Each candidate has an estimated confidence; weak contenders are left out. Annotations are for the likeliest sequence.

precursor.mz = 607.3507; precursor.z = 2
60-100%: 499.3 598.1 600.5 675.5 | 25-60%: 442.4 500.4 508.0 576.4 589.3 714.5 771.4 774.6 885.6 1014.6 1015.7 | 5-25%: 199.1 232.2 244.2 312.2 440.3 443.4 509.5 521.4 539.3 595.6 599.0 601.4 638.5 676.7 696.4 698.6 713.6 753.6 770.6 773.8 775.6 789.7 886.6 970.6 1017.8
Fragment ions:
* 244.2 = y2+ +PK
* 576.4 = y5+ +GFQ
* 675.5 = y6+ +V
* 774.6 = y7+ +V
* 1017.8 = y9+ +DK
* 509.5 = y9++
* 312.2 = b3+ +PVD
* 440.3 = b4+ +K
* 539.3 = b5+ +V
* 638.5 = b6+ +V
* 970.6 = b9+ +GFQ
* 885.6 = y8-NH3+
* 521.4 = b5-H2O+
* 598.1 = prec-H2O++
* 676.7 = y6+ isotope
* 775.6 = y7+ isotope
* 886.6 = y8-NH3+ isotope
Proposed peptide: PVDKVVGFQPK (99%)
Modifications: none
Formula: C57H92N14O15
Calculated mass: 1212.6867 Da
Intensity explained: 42%
Bond coverage: 6 of 10
Taxon: Staphylococcus aureus
Measured neutral mass: 1212.687 Da

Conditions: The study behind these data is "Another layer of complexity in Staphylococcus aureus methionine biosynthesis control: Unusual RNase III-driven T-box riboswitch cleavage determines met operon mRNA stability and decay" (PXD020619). Origin (species): Staphylococcus aureus subsp. aureus str. Newman. Sample conditions: strain: Newman; material: cells; medium: chemically defined medium without methionine; treatment: methionine addition after methionine deprivation; dose: 10 mM methionine. Protease used: trypsin. Fragment m/z values are accurate only to about 0.5.